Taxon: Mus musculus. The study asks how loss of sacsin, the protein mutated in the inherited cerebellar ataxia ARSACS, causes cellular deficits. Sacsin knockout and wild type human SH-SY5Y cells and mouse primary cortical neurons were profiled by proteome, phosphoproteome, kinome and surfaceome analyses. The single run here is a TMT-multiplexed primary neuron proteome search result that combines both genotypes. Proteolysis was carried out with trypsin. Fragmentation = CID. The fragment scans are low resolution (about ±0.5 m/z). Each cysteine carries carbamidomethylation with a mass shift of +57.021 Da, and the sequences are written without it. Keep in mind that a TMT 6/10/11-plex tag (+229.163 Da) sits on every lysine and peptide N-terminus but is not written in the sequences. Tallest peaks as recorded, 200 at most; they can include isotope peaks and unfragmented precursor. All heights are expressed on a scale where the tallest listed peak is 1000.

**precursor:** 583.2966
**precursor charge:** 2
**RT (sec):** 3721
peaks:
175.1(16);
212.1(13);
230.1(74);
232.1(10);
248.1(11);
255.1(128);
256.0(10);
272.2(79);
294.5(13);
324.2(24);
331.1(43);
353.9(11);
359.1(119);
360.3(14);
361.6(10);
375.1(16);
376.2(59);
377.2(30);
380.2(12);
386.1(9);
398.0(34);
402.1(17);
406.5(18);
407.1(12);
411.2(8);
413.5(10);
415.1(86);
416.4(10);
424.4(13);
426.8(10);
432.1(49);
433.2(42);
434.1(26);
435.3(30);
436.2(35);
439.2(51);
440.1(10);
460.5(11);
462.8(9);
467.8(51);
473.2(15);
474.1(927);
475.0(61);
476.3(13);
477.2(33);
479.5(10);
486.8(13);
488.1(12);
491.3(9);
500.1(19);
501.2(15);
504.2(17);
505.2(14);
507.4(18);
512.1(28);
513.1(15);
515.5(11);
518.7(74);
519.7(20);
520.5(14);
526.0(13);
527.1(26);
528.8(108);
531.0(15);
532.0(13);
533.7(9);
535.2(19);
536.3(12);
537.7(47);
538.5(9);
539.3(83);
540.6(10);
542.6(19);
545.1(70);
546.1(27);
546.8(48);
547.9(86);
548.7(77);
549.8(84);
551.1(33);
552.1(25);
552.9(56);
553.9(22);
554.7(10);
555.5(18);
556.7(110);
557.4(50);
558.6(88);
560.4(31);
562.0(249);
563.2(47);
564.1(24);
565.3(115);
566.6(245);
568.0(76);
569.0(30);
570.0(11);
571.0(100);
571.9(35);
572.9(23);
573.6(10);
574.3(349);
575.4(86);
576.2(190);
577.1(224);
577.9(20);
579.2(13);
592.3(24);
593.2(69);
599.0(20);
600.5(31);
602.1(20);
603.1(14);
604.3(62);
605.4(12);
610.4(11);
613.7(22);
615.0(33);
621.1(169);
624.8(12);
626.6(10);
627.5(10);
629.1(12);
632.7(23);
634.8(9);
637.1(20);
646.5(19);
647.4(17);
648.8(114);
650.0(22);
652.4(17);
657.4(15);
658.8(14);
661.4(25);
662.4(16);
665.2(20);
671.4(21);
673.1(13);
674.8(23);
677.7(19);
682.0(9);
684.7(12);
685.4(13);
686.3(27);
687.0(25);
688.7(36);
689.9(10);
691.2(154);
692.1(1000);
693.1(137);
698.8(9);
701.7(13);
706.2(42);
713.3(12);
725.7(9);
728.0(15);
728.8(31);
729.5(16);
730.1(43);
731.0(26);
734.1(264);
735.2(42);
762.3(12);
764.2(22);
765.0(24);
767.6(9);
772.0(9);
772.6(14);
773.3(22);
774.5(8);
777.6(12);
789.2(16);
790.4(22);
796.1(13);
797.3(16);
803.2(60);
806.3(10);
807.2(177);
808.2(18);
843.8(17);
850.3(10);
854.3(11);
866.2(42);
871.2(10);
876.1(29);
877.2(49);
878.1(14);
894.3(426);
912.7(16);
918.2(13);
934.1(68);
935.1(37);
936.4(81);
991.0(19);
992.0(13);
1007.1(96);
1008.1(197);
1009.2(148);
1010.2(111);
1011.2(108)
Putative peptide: EDFICPR (prob. 90%)
Calculated monoisotopic mass: 1164.5800 Da
Intensity explained: 37%
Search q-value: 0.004
Source protein: SANT and BTB domain regulator of class switch recombination (Sanbr, Q68FF0)
Organism: Mus musculus
Measured neutral mass: 1164.579 Da
Order taken from the database: P6-R7
Fragment ions: y5 = 692.1 | b2 = 474.1 | b5 = 894.3 | parent-H2O 2+ = 574.3 | b4 = 734.1 | y6 = 807.2 | b3 = 621.1 | y5 isotope = 693.1 | b1 = 359.1 | y4 = 545.1 | b2 isotope = 475.0 | y3 = 432.1 | b4 isotope = 735.2 | y4 isotope = 546.1 | y6 isotope = 808.2 | b1 isotope = 360.3